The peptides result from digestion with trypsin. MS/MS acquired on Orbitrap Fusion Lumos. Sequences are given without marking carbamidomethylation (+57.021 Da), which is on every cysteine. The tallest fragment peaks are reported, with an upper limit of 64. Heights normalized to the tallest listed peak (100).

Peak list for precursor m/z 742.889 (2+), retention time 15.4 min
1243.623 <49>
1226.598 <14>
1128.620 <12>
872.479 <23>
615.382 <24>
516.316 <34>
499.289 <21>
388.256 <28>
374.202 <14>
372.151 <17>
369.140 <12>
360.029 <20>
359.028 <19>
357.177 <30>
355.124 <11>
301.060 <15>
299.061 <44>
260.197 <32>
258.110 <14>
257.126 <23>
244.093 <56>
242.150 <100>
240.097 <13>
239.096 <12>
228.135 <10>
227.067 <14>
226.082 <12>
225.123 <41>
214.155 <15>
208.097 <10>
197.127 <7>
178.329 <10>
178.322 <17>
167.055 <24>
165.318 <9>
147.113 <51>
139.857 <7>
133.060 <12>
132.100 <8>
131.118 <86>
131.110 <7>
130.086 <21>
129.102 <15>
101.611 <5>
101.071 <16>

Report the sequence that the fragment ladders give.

A neutral mass of 1483.763 Da follows from the precursor at m/z 742.889 with charge 2+.

y series, read from the C-terminus, beginning at water plus a proton (19.018):
y1 147.113: +128.095 = K
y2 260.197: +113.084 = L/I
y3 388.256: +128.059 = Q
y4 516.316: +128.060 = Q
y5 615.382: +99.066 = V
y7 872.479: +257.097 = a gap that may be A + W, or C(+57.02) + P, or E + Q (this step gives no order)
y? 1243.623: +371.144 = residues left unassigned
Last y -> MH+ (whole peptide): 241.15 = a gap that may be L/I + Q (this step gives no order)

b ladder, read from the N-terminal end, beginning with a proton (1.007):
b2 242.150: +241.143 = a gap that may be L/I + Q (this step gives no order)
b3 357.177: +115.027 = D

Between the cleavages of b 357.177 and y 872.479, by the precursor mass: 256.12 = possibly Q + Q

Partial sequence: {241.143}D{256.12}{257.097}VQQLK. Read L as L or I.

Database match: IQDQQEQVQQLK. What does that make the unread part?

241.143 = IQ (calculated 241.143)
256.12 = QQ (calculated 256.117)
257.097 = EQ (calculated 257.101)
Calculated mass 1483.763 Da; observed 1483.763 Da.

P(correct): 99%
Fragment ions:
147.11,y1
260.20,y2
388.26,y3
516.32,y4
615.38,y5
872.48,y7
1243.62,y10
242.15,b2
357.18,b3
129.10,y1-H2O
130.09,y1-NH3
499.29,y4-NH3
1226.60,y10-NH3
225.12,b2-NH3
214.16,a2
228.14,int(QV)
240.10,int(QE-H2O)
244.09,int(QD)
257.13,int(QQ)
258.11,int(QE)
372.15,int(QDQ)
101.07,imm. Q